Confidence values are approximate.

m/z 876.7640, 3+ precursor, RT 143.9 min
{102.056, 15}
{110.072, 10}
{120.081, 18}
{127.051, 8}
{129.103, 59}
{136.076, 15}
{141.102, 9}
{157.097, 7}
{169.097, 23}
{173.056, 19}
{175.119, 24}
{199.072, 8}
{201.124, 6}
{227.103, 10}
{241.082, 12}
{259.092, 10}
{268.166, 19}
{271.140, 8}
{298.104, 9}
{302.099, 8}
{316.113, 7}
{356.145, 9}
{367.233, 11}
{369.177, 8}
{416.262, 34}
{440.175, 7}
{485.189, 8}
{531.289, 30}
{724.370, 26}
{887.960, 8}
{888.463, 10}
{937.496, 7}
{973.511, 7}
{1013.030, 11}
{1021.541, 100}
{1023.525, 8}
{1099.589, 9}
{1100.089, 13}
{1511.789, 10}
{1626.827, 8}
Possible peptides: {"GDEEGVPAVVIDMSGLREKDDIQR": "90%"}
Modifications: none
Calculated mass: 2627.2861 Da
Error: -6.1 ppm
Share of listed intensity explained: 76%
Bond coverage: 10 of 23
Protein match: Plastin-2 (LCP1, P13796)
Location: 310-333
Observed mass: 2627.270 Da
Residues the ladder does not order: G1-D2, G5-V6, P7-A8, V10-D12, M13-D20, I22-Q23
Ions assigned: 102.056 Imm-E, 129.103 int GV-CO, 141.102 int PA-CO, 157.097 int GV, 169.097 int PA, 173.056 b2, 175.119 y1, 241.082 int EE-H2O, 259.092 int EE, 268.166 int VPA, 298.104 int EEG-H2O, 302.099 b3, 316.113 int EEG, 367.233 int VPAV, 416.262 y3, 531.289 y4, 724.370 y12²⁺, 887.960 y15²⁺, 888.463 y15²⁺ iso1, 937.496 y16²⁺, 1013.030 y18-NH3²⁺, 1021.541 y18²⁺, 1099.589 y20²⁺, 1100.089 y20²⁺ iso1

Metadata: Species sampled: Homo sapiens. Sample details: material: peripheral blood mononuclear cells; treatment: inflammatory stimulation; extract: cytoplasmic protein fraction; method: Q Exactive, shotgun LC-MS/MS. For digestion, trypsin was used. The experiment used HCD for fragmentation.